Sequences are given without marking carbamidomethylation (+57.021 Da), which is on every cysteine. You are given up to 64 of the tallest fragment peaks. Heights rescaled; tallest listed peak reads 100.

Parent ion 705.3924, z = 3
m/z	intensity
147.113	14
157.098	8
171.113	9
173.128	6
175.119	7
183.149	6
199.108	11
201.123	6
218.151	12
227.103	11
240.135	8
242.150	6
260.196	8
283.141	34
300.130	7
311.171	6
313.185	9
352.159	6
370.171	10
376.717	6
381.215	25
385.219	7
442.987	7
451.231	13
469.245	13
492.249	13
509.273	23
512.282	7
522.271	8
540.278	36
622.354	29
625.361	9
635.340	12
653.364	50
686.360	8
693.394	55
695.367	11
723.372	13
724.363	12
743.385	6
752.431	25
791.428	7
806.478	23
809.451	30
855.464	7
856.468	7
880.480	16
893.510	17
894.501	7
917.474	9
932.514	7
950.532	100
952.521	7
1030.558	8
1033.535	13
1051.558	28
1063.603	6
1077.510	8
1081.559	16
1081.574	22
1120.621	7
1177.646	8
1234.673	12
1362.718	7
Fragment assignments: y1 (147.113), y2 (218.151), y3 (381.215), y4 (509.273), y5 (622.354), y6 (693.394), y7 (806.478), y8 (893.510), y9 (950.532), y10 (1063.603), y11 (1120.621), y12 (1177.646), y13 (1234.673), b3 (283.141), b4 (370.171), b5 (469.245), b6 (540.278), b7 (653.364), b8 (752.431), b9 (809.451), b10 (880.480), b13 (1051.558), y2-NH3 (201.123), y4-NH3 (492.249), y9-H2O (932.514), b4-H2O (352.159), b5-H2O (451.231), b6-H2O (522.271), b13-H2O (1033.535), a6 (512.282), internal-VG (157.098), internal-VA (171.113), internal-LQ (242.150), internal-ALQ (313.185)
Potential peptides:
- PGQSVAIVGAGGGLGSLALQYAK - firm
PTMs: none
Formula: C94H156N26O29
Theoretical neutral mass: 2113.1532 Da
Precursor error: +1.0 ppm
Backbone bonds with an ion: 20 of 22
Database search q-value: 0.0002
From protein: alcohol dehydrogenase (BJF96_g4110, A0A2J8CIU0)
Organism: Verticillium dahliae
Observed mass: 2113.155 Da

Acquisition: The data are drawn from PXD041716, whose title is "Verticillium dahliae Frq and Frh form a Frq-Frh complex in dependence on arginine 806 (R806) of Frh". The sample material stems from Verticillium dahliae JR2. Recorded for this sample: strain: JR2; material: mycelium; medium: simulated xylem medium; time: 2 days; extract: GFP pull-down eluate. Digested with trypsin. Instrument = Q Exactive HF. Fragment m/z values are singly charged equivalents where a charge could be assigned, and as recorded otherwise.